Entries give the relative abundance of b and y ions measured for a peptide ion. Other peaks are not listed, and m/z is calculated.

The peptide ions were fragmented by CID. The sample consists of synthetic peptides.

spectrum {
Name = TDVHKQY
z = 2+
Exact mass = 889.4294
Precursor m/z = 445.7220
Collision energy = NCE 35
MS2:
- add_peak(182.081, 12.00) y(1)
- add_peak(217.082, 20.00) b(2)
- add_peak(288.150, 7.00) y(4)²⁺
- add_peak(291.156, 1.00) b(5)²⁺
- add_peak(310.140, 5.00) y(2)
- add_peak(316.150, 5.00) b(3)
- add_peak(337.685, 100.00) y(5)²⁺
- add_peak(355.185, 37.99) b(6)²⁺
- add_peak(395.198, 13.00) y(6)²⁺
- add_peak(438.235, 29.00) y(3)
- add_peak(453.209, 6.00) b(4)
- add_peak(575.294, 36.01) y(4)
- add_peak(581.304, 17.00) b(5)
- add_peak(674.362, 22.00) y(5)
- add_peak(709.363, 12.00) b(6)
- add_peak(789.389, 1.00) y(6)
}

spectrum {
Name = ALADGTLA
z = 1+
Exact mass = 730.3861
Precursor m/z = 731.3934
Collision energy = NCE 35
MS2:
- add_peak(256.166, 2.35) b(3)
- add_peak(361.208, 2.35) y(4)
- add_peak(371.193, 5.88) b(4)
- add_peak(428.214, 2.35) b(5)
- add_peak(476.235, 11.77) y(5)
- add_peak(529.262, 31.76) b(6)
- add_peak(547.272, 16.47) y(6)
- add_peak(642.346, 100.00) b(7)
}

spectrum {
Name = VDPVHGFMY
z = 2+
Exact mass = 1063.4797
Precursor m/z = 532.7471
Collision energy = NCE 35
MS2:
- add_peak(182.081, 18.01) y(1)
- add_peak(215.103, 16.00) b(2)
- add_peak(312.155, 1.00) b(3)
- add_peak(313.122, 12.00) y(2)
- add_peak(411.224, 2.00) b(4)
- add_peak(425.699, 100.00) y(7)²⁺
- add_peak(442.210, 20.00) b(8)²⁺
- add_peak(460.190, 1.00) y(3)
- add_peak(483.213, 2.00) y(8)²⁺
- add_peak(517.212, 3.00) y(4)
- add_peak(548.283, 7.00) b(5)
- add_peak(654.270, 5.00) y(5)
- add_peak(752.373, 16.00) b(7)
- add_peak(753.339, 7.00) y(6)
- add_peak(850.392, 54.98) y(7)
- add_peak(883.413, 41.99) b(8)
- add_peak(965.419, 3.00) y(8)
}

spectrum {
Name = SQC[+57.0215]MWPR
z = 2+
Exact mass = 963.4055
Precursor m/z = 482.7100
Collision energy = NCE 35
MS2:
- add_peak(175.119, 6.00) y(1)
- add_peak(216.098, 26.00) b(2)
- add_peak(272.172, 47.00) y(2)
- add_peak(375.165, 5.00) y(5)²⁺
- add_peak(376.129, 16.00) b(3)
- add_peak(439.194, 6.00) y(6)²⁺
- add_peak(458.251, 29.00) y(3)
- add_peak(507.169, 11.00) b(4)
- add_peak(589.292, 26.00) y(4)
- add_peak(693.248, 29.00) b(5)
- add_peak(749.322, 100.00) y(5)
- add_peak(790.301, 5.00) b(6)
}